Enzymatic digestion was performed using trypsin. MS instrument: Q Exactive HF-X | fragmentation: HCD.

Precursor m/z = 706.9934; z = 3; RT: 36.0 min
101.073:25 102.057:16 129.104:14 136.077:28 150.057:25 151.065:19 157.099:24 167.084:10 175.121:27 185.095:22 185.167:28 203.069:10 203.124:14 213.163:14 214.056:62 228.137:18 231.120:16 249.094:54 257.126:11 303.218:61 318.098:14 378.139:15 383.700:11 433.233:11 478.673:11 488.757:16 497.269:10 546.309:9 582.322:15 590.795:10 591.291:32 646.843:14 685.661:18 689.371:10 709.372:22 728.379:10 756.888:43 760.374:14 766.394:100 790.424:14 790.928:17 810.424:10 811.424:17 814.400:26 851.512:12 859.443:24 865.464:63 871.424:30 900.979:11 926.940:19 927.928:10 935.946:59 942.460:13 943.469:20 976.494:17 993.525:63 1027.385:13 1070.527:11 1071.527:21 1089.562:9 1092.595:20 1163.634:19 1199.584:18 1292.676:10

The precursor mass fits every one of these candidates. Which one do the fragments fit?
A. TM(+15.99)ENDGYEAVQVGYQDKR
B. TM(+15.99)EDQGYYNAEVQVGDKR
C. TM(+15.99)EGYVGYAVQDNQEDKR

Final answer: A, TM(+15.99)ENDGYEAVQVGYQDKR.

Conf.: almost certain, 99%
Matched peaks: 101.073 immonium Q | 102.057 immonium E | 129.104 int. VG-CO | 136.077 immonium Y | 157.099 int. VG | 175.121 y1 | 185.095 b2-CH4SO | 228.137 int. VQ | 249.094 b2 | 303.218 y2 | 378.139 b3 | 383.700 y6++ | 433.233 y7++ | 488.757 y8-NH3++ | 497.269 y8++ | 546.309 y4 | 582.322 y10++ | 646.843 y11++ | 685.661 prec-CH4SO+++ | 709.372 y5 | 728.379 y12++ | 756.888 y13++ | 766.394 y6 | 814.400 y14++ | 865.464 y7 | 871.424 y15++ | 926.940 y16-H2O++ | 935.946 y16++ | 976.494 y8-NH3 | 993.525 y8 | 1027.385 b9 | 1092.595 y9 | 1163.634 y10 | 1292.676 y11